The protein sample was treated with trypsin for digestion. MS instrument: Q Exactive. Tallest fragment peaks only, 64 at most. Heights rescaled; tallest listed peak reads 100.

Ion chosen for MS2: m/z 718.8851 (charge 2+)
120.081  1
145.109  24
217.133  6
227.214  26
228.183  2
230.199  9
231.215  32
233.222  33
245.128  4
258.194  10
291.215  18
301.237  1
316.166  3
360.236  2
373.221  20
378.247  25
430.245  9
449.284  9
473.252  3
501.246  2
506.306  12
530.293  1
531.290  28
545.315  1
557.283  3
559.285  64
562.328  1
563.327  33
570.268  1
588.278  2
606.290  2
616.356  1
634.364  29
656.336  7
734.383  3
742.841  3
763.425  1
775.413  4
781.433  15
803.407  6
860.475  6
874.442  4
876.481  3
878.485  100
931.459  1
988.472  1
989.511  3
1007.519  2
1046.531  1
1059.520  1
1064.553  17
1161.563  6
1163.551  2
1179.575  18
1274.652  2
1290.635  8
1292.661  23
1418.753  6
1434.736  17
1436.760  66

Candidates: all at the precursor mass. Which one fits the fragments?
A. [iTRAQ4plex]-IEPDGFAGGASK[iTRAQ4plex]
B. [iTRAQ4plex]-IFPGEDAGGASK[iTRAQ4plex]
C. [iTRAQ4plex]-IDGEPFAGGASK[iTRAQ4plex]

Answer C: [iTRAQ4plex]-IDGEPFAGGASK[iTRAQ4plex]. b and y ions matched to peaks: 15 for A, 13 for B and 20 for C.

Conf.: 99%
Fragment annotation: {"y1": 291.215, "y2": 378.247, "y3": 449.284, "y4": 506.306, "y5": 563.327, "y6": 634.364, "y7": 781.433, "y8": 878.485, "y9": 1007.519, "y10": 1064.553, "y11": 1179.575, "b1": 258.194, "b2": 373.221, "b3": 430.245, "b4": 559.285, "b5": 656.336, "b6": 803.407, "b7": 874.442, "b8": 931.459, "b10": 1059.520, "y2-H2O": 360.236, "y5-H2O": 545.315, "y6-H2O": 616.356, "y7-H2O": 763.425, "y8-H2O": 860.475, "y9-H2O": 989.511, "y10-H2O": 1046.531, "y11-H2O": 1161.563, "a1": 230.199, "a4": 531.290, "a6": 775.413, "p": 1436.760, "int PF-CO": 217.133, "int PF": 245.128, "int PFA": 316.166, "int PFAGGA": 501.246, "imm(F)": 120.081, "whole tag": 145.109}